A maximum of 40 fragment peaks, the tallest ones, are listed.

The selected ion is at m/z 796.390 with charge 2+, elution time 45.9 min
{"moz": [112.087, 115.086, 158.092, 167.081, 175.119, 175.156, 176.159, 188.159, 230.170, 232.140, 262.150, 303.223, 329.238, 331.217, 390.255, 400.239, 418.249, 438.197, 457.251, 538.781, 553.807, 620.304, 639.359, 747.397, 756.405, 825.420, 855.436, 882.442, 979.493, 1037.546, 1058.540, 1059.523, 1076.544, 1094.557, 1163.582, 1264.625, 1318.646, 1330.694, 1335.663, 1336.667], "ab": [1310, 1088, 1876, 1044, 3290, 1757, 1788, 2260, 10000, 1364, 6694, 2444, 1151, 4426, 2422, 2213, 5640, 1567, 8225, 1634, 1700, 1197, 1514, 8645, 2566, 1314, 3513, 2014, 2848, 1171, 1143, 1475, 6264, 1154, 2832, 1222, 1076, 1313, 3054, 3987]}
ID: [+229.1629]-TSPPGGELS[+79.9663]PGAGR
Estimated probability: 99%
Molecular formula: C61[13C]4H108N18[15N]O25P
Theoretical neutral mass: 1590.7606 Da
Cleavages seen: 6 of 13
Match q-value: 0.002
From protein: Forkhead box protein C2 (FOXC2, Q99958)
Protein positions: 280-293
Taxon: Homo sapiens
Fragment matches:
- imm. R-NH3, 112.087
- y1-NH3, 158.092
- y1, 175.119
- tag ion, 230.170
- y2, 232.140
- a1, 303.223
- b1, 331.217
- a2, 390.255
- b2-H2O, 400.239
- b2, 418.249
- int PPGGE, 438.197
- y5, 457.251
- y12-H3PO4^2, 538.781
- y7-H3PO4, 639.359
- prec-H3PO4^2, 747.397
- y9-H3PO4, 825.420
- b7, 855.436
- y10-H3PO4, 882.442
- y11-H3PO4, 979.493
- b9-H3PO4, 1037.546
- y12-H3PO4, 1076.544
- y13-H3PO4, 1163.582

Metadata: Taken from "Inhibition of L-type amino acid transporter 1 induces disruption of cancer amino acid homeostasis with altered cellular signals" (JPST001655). Sample species: Homo sapiens. Sample conditions: material: biliary tract cancer cells; strain: KKU-100; time: 30 min; extract: Fe(III)-IMAC phosphopeptide enrichment. The peptides come from proteins digested with trypsin. Spectrometer: Q Exactive.